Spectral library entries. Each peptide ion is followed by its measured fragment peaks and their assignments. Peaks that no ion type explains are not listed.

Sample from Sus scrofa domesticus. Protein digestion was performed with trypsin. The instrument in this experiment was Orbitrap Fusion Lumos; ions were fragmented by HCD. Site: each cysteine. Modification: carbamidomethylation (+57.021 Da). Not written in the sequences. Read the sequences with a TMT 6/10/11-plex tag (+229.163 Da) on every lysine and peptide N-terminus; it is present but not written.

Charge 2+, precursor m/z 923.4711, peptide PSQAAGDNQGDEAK
[230.170,1000] intact tag
[376.276,201] y1
[414.254,71] b2
[447.315,105] y2
[542.312,157] b3
[576.354,187] y3
[613.351,135] b4
[684.385,98] b5
[856.435,174] b7
[970.474,86] b8
[990.503,169] y7
[1270.581,92] b11
Conf.: 0.99

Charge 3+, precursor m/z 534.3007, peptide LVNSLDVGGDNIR
[158.092,63] y1-NH3
[173.128,78] int(SL-CO)
[175.119,306] y1
[183.113,34] int(SL-H2O)
[187.107,172] int(DV-CO)
[200.139,65] int(NI-CO)
[201.123,49] int(SL)
[215.102,26] int(DV)
[228.134,34] int(NI)
[229.118,45] int(LD)
[230.077,124] int(DN)
[230.170,631] intact tag
[271.176,71] y2-NH3
[287.098,39] int(GDN)
[288.203,68] y2
[298.139,26] int(SLD-H2O)
[315.259,159] a1
[316.150,28] int(SLD)
[343.254,568] b1
[344.120,102] int(GGDN)
[385.219,81] y3-NH3
[402.246,409] y3
[414.328,91] a2
[442.323,558] b2
[517.273,55] y4
[528.370,90] a3
[556.366,807] b3
[574.294,193] y5
[614.290,44] y6-NH3
[615.403,325] a4
[625.387,309] b4-H2O
[631.315,1000] y6
[643.398,747] b4
[728.487,53] a5
[730.383,303] y7
[739.456,26] b5-NH3
[756.482,76] b5
[845.410,387] y8
[854.481,59] b6-NH3
[871.508,557] b6
Conf.: 0.99